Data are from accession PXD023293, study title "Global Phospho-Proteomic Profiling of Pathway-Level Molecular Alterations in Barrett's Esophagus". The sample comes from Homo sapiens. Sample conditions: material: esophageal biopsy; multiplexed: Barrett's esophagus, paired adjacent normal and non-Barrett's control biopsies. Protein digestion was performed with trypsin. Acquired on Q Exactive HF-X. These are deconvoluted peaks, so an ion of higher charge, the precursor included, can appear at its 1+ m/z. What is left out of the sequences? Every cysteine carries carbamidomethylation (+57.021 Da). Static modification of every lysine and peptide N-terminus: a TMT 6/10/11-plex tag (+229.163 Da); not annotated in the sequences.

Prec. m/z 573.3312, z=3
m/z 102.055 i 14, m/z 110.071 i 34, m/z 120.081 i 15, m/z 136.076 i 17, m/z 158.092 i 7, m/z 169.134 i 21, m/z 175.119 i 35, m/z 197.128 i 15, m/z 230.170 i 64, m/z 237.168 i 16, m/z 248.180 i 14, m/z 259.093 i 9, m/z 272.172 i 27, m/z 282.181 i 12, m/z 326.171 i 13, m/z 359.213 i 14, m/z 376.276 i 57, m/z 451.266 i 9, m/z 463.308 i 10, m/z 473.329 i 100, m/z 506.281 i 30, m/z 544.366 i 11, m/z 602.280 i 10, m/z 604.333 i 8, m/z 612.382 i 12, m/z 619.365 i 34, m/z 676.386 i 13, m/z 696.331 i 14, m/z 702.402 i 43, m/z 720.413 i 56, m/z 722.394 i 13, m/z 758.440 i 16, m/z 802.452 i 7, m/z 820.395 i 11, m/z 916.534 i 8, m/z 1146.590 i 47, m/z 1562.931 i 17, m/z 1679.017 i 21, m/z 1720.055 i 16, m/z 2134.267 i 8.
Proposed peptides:
#1 EFLTPVEEAPK	0.99
Modified residues: only the fixed ones
Theoretical neutral mass: 1716.9704 Da
Precursor error: +0.8 ppm
Backbone bonds with an ion: 9 of 10
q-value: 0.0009
Measured neutral mass: 1716.972 Da
Residues the ladder does not order: none
Ion assignments:
E immonium	102.06
F immonium	120.08
internal PV-CO	169.13
internal PV	197.13
tag ion	230.17
y2^2	237.17
internal EE	259.09
internal PVE	326.17
b1	359.21
y1	376.28
y6^2	451.27
y2	473.33
b2	506.28
y3	544.37
b3	619.37
b4-H2O	702.40
b4	720.41
y5	802.45
b6	916.53